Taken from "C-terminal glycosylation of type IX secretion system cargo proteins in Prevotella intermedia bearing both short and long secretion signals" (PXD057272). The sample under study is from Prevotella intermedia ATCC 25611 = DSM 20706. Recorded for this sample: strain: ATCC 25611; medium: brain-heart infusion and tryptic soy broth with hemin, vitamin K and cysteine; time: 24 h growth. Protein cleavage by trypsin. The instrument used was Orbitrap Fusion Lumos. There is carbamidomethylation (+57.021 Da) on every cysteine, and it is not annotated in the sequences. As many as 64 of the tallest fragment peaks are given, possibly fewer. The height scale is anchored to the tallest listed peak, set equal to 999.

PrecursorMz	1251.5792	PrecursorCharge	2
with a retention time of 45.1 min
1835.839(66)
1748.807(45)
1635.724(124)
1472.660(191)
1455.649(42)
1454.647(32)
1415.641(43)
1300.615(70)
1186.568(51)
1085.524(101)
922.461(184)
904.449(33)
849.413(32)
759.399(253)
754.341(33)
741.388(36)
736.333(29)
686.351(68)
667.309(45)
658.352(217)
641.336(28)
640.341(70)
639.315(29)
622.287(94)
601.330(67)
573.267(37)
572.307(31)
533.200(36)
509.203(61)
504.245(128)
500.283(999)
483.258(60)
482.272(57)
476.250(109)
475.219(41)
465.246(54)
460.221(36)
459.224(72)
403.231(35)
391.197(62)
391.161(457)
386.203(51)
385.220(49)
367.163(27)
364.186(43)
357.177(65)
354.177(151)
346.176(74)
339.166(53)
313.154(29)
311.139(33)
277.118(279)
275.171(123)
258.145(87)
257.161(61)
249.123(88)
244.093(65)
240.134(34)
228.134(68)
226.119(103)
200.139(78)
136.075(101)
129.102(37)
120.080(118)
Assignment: FENLYSLYGDNTYYTGTPQQK
Conf.: 99%
Molecular formula: C114H160N26O38
Error: +2.1 ppm
Explained intensity: 89%
Bonds covered: 18 of 20
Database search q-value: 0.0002
Peptide ends: one end was not made by the enzyme
Peak assignments:
1835.839(66) [y16+]
1748.807(45) [y15+]
1635.724(124) [y14+]
1472.660(191) [y13+]
1455.649(42) [y13-NH3+]
1454.647(32) [y13-H2O+]
1415.641(43) [y12+]
1300.615(70) [y11+]
1186.568(51) [y10+]
1085.524(101) [y9+]
922.461(184) [y8+]
904.449(33) [y8-H2O+]
849.413(32) [b7-H2O+]
759.399(253) [y7+]
754.341(33) [b6+]
741.388(36) [y7-H2O+]
736.333(29) [b6-H2O+]
686.351(68) [n/a]
667.309(45) [b5+]
658.352(217) [y6+]
641.336(28) [n/a]
640.341(70) [y6-H2O+]
639.315(29) [a5+]
622.287(94) [n/a]
601.330(67) [y5+]
573.267(37) [n/a]
572.307(31) [n/a]
533.200(36) [n/a]
509.203(61) [n/a]
504.245(128) [b4+]
500.283(999) [y4+]
483.258(60) [y4-NH3+]
482.272(57) [y4-H2O+]
476.250(109) [a4+]
475.219(41) [n/a]
465.246(54) [n/a]
460.221(36) [n/a]
459.224(72) [n/a]
403.231(35) [y3+]
391.197(62) [internal NLY]
391.161(457) [b3+]
386.203(51) [y3-NH3+]
385.220(49) [y3-H2O+]
367.163(27) [n/a]
364.186(43) [internal LYS]
357.177(65) [internal ENL]
354.177(151) [internal PQQ]
346.176(74) [internal LYS-H2O]
339.166(53) [internal ENL-H2O]
313.154(29) [n/a]
311.139(33) [n/a]
277.118(279) [b2+]
275.171(123) [y2+]
258.145(87) [y2-NH3+]
257.161(61) [y2-H2O+]
249.123(88) [a2+]
244.093(65) [internal EN]
240.134(34) [n/a]
228.134(68) [internal NL]
226.119(103) [internal PQ]
200.139(78) [internal NL-CO]
136.075(101) [immonium Y]
129.102(37) [y1-H2O+]
120.080(118) [immonium F]